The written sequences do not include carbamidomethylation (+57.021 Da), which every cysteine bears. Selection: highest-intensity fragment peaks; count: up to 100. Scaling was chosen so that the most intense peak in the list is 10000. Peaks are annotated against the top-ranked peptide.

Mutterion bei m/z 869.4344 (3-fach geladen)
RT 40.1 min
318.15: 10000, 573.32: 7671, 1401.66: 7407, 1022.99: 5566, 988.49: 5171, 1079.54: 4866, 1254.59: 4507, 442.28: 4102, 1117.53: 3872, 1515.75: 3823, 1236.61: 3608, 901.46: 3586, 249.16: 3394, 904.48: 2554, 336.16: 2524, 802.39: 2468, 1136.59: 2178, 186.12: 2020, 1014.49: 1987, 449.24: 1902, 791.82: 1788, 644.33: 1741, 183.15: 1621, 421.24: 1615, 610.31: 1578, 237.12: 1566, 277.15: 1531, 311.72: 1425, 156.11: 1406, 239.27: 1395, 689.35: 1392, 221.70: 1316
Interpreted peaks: 186.12 GK internal, 249.16 YL-CO internal, 277.15 YL internal, 318.15 b_3-H2O, 336.16 b_3, 421.24 a_4, 442.28 y_4, 449.24 b_4, 573.32 y_5, 802.39 y_7, 901.46 y_8, 988.49 y_9, 1022.99 y_18²⁺, 1079.54 y_19²⁺, 1117.53 y_10, 1254.59 y_11, 1401.66 y_12
Possible peptides:
#1 ATYLIDETGKIFHESVNDMPLGR [99%]
Elemental formula: C115H180N30O37S | Monoisotopic mass: 2605.2846 Da | Intensity explained: 71% | Cleavages seen: 11 of 22 | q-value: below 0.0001 | Protein: Thioredoxin peroxidase (Fjoh_2117, A5FI28) | Taxon: Flavobacterium johnsoniae | Precursor neutral mass: 2605.281 Da

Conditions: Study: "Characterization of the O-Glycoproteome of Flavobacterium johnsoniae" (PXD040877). The analysed material came from Flavobacterium johnsoniae UW101. Sample conditions: strain: UW101; extract: SDS-PAGE gel bands, trypsin digest. The protease used was trypsin. Acquisition was done on Orbitrap Fusion Lumos.